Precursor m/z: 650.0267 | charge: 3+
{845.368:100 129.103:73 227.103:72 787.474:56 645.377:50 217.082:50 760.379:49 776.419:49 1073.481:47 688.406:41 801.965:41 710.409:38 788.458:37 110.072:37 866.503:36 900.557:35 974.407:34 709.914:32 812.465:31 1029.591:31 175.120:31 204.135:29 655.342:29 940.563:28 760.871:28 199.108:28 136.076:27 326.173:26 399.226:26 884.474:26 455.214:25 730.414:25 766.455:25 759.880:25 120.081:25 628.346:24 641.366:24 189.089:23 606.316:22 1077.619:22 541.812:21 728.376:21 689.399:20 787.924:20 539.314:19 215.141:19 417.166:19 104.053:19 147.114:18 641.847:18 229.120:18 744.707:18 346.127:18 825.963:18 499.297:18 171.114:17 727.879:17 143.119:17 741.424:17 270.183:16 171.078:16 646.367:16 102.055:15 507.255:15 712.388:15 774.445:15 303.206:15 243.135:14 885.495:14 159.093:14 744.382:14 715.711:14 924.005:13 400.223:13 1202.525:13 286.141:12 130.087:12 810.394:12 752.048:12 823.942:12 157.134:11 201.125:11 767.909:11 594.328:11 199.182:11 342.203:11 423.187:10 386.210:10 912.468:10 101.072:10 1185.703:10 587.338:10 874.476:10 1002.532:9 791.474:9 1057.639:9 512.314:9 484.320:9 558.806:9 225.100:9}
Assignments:
102.055: immonium E
110.072: immonium H
175.120: y(1)
189.089: a(2)
217.082: b(2)
342.203: int. IEV
346.127: b(3)
386.210: y(3)
417.166: b(4)
499.297: y(4)
539.314: y(9)^2+
587.338: y(10)-17^2+
628.346: y(5)
645.377: y(11)^2+
709.914: y(12)^2+
741.424: y(6)
766.455: y(13)^2+
801.965: y(14)^2+
812.465: y(7)
866.503: y(15)^2+
924.005: y(16)^2+
940.563: y(8)
1077.619: y(9)
Candidate peptides:
#1 TDEAIEVLHKAIELNPR (prob. 99%)
Modifications: none | Monoisotopic mass: 1947.0425 Da | Share of listed intensity explained: 25% | Cleavages seen: 14 of 16 | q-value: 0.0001 | Neutral mass: 1947.058 Da | Stretches of unproven order: V7-L8, N15-P16
Likely also present: LGVEIVTNAVVGK [z=2] - y(1) 147.114, b(2) 171.114, y(2) 204.135, b(3) 270.183, y(3) 303.206, b(4) 399.226, y(7) 688.406, y(8) 787.474, y(9) 900.557, y(10) 1029.591

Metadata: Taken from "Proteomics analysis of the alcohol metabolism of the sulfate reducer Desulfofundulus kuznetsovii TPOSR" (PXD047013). The sample material stems from Desulfofundulus sp. TPOSR. Sample details: strain: TPOSR (DSM 110707); genome: GCF_011393055.1; material: cells; treatment: lactate (20 mM) as electron donor; time: mid-exponential phase. Protein cleavage by trypsin. These are HCD spectra acquired on Orbitrap Exploris 480.